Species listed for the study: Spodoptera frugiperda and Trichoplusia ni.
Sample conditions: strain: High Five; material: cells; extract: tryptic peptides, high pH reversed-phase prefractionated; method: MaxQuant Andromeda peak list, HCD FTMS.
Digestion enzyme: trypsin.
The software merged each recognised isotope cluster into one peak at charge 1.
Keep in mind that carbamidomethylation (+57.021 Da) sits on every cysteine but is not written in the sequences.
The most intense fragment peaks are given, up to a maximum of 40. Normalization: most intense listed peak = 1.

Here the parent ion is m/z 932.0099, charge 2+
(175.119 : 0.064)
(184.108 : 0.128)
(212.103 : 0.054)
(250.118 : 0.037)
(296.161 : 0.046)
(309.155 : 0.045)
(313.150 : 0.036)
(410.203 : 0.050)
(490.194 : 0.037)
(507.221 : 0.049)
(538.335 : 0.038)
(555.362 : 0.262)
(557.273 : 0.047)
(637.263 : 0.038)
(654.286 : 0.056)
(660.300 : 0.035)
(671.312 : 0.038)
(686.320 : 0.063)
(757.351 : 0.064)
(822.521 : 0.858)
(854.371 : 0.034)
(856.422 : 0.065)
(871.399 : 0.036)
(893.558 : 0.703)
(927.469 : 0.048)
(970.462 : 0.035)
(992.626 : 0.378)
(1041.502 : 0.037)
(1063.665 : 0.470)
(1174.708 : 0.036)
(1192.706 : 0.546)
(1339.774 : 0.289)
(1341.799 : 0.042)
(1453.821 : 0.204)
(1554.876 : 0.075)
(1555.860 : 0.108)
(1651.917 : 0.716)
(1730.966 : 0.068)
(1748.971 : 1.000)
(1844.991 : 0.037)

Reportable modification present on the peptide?
No, none to report.

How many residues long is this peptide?
Peptide length = 18 residues.

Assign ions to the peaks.
y1 = 175.119 | y5 = 555.362 | y8 = 822.521 | y9 = 893.558 | y10 = 992.626 | y11 = 1063.665 | y12 = 1192.706 | y13 = 1339.774 | y14 = 1453.821 | y15 = 1554.876 | y16 = 1651.917 | y17 = 1748.971 | b2 = 212.103 | b3 = 309.155 | b4 = 410.203 | b6 = 671.312 | b8 = 871.399 | b9 = 970.462 | b10 = 1041.502 | y5-NH3 = 538.335 | y17-H2O = 1730.966 | b5-NH3 = 507.221 | b6-NH3 = 654.286 | b8-NH3 = 854.371 | a2 = 184.108 | internal PPT = 296.161 | internal PTN = 313.150 | internal PPTNF = 557.273 | internal PTNFEA = 660.300 | internal PPTNFE = 686.320

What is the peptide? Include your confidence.
1) NPPTNFEAVAPGIPVLAR | 99%

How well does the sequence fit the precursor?
The calculated m/z comes out at 932.0098, for an error of +0.1 ppm.

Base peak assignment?
The m/z 1748.971 peak is y17, meaning the last 17 residues (PPTNFEAVAPGIPVLAR), charge 1+.